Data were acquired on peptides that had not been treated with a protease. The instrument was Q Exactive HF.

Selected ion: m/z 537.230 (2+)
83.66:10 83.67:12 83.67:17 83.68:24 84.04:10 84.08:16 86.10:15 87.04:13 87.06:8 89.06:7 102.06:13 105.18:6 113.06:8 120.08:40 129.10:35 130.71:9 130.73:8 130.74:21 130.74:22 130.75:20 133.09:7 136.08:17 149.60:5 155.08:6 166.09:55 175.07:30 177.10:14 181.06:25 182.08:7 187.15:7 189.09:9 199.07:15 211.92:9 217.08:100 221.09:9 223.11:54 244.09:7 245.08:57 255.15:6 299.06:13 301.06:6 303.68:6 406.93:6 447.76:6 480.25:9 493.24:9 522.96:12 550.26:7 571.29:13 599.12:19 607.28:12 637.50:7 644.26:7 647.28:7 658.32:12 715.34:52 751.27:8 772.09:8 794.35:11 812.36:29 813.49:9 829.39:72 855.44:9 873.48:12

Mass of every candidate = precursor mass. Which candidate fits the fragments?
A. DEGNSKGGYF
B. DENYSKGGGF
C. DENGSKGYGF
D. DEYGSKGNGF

Best fit: C

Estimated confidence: very strong, 99%
Identified fragments:
217.08: a2
829.39: y8
245.08: b2
166.09: y1
223.11: y2
715.34: y7
120.08: F immonium
812.36: y8-NH3
136.08: Y immonium
84.08: K-NH3 immonium
102.06: E immonium
571.29: y5
658.32: y6
84.04: E-H2O immonium
221.09: internal GY
87.06: N immonium
244.09: internal EN